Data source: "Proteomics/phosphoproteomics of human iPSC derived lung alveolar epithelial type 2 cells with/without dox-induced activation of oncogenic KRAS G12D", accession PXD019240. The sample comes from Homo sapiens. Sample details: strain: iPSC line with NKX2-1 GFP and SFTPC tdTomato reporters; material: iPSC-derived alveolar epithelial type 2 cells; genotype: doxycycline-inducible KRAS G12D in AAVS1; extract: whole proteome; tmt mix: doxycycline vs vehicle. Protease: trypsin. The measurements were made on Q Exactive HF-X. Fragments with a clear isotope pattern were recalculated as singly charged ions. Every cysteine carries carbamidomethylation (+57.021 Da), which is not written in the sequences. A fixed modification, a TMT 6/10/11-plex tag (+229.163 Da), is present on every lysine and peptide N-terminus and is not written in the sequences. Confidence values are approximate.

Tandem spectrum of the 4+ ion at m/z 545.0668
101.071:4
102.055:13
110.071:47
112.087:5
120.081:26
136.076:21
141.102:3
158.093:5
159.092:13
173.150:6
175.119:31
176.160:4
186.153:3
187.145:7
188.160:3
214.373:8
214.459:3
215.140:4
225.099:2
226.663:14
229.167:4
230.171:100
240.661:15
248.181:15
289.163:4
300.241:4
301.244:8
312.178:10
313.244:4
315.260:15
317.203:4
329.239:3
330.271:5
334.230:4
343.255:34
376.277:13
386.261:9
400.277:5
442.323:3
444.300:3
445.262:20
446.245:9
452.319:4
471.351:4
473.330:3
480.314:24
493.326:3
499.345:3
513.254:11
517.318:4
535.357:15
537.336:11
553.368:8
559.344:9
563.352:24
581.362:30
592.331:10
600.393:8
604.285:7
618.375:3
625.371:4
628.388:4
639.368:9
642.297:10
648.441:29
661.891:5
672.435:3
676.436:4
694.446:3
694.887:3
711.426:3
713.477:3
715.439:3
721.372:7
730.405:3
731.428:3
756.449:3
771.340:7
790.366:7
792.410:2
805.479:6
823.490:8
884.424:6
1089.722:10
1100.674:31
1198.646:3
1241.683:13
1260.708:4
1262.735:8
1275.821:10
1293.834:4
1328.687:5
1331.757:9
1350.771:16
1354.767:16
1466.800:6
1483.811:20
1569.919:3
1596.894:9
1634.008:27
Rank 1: IHTLELKLEESHNR
Match probability: 0.99
Mods: only the fixed ones | Precursor mass error: +0.5 ppm | Matched intensity: 49% | Protein: Cell cycle and apoptosis regulator protein 2 (CCAR2, Q8N163) | Position in protein: 833-846 | Measured neutral mass: 2176.238 Da
Peak assignments: E immonium (102.055) | H immonium (110.071) | R-NH3 immonium (112.087) | y1-NH3 (158.093) | y1 (175.119) | whole tag (230.171) | b2^2+ (240.661) | y2 (289.163) | a1 (315.260) | b1 (343.255) | a2 (452.319) | b2 (480.314) | y4 (513.254) | a3 (553.368) | b3-H2O (563.352) | b3 (581.362) | internal ELK (600.393) | y5 (642.297) | b4-H2O (676.436) | b4 (694.446) | internal LELK (713.477) | y6 (771.340) | b5-H2O (805.479) | b5 (823.490) | y7 (884.424) | y8 (1241.683) | b7-H2O (1275.821) | b7 (1293.834) | y9 (1354.767) | y10 (1483.811) | y11 (1596.894)